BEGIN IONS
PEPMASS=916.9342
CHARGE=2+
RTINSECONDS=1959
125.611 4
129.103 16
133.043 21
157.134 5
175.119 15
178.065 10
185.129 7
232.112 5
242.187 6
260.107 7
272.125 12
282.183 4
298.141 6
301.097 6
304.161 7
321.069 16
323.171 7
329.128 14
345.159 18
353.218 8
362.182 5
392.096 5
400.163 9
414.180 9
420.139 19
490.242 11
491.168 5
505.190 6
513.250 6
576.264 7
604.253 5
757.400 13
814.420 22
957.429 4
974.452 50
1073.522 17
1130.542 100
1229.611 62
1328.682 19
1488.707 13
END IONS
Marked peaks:
133.043 immonium C(cam)
157.134 a2
175.119 y1
185.129 b2
232.112 internal C[Carbamidomethyl]V-CO
260.107 internal C[Carbamidomethyl]V
304.161 y2
321.069 internal C[Carbamidomethyl]C[Carbamidomethyl]
345.159 b3
414.180 internal VC[Carbamidomethyl]GP
420.139 internal C[Carbamidomethyl]C[Carbamidomethyl]V
490.242 y3
505.190 b4
576.264 a5
604.253 b5
757.400 y6
814.420 y7
957.429 y8-NH3
974.452 y8
1073.522 y9
1130.542 y10
1229.611 y11
1328.682 y12
1488.707 y13
Match: LAC[Carbamidomethyl]C[Carbamidomethyl]VVGVC[Carbamidomethyl]GPGLWER
Assignment confidence: confident, 99%
Chemical formula: C78H125N23O22S3
Matched intensity: 79%
Bonds covered: 12 of 15
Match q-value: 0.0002
Organism: Homo sapiens
Order not shown by the fragments: L1-A2, P11-L13

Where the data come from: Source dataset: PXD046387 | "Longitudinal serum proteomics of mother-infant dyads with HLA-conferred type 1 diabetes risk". Organism of origin: Homo sapiens. Conditions of this sample: material: serum; clinical group: HLA-conferred type 1 diabetes risk. Proteins were digested with trypsin. Data were collected with HCD fragmentation on Q Exactive HF.